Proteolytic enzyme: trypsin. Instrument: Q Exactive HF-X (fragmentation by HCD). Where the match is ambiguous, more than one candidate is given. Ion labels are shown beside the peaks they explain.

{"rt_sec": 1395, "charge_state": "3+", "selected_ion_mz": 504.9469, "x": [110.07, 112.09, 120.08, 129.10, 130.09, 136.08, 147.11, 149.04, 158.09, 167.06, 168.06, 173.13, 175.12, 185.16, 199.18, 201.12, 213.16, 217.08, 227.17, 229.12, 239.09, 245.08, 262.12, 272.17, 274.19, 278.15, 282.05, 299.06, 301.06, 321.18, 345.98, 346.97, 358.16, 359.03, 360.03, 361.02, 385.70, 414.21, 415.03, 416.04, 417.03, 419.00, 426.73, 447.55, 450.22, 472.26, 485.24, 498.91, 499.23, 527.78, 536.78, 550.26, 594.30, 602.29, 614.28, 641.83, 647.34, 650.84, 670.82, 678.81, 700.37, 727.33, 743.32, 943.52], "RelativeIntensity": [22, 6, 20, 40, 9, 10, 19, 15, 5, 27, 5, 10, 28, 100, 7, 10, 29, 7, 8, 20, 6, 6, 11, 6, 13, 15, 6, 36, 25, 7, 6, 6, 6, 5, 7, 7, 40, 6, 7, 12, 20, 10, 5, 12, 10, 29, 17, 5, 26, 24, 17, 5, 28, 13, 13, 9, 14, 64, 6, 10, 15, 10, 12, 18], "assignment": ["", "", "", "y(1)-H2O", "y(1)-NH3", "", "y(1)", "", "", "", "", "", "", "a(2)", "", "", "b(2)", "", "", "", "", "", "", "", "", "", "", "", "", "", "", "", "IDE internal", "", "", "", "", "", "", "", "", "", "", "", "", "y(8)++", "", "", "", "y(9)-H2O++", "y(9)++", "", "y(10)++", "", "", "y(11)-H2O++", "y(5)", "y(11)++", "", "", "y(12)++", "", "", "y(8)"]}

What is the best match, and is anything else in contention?
* LVIDEPAKEKNEK [99%]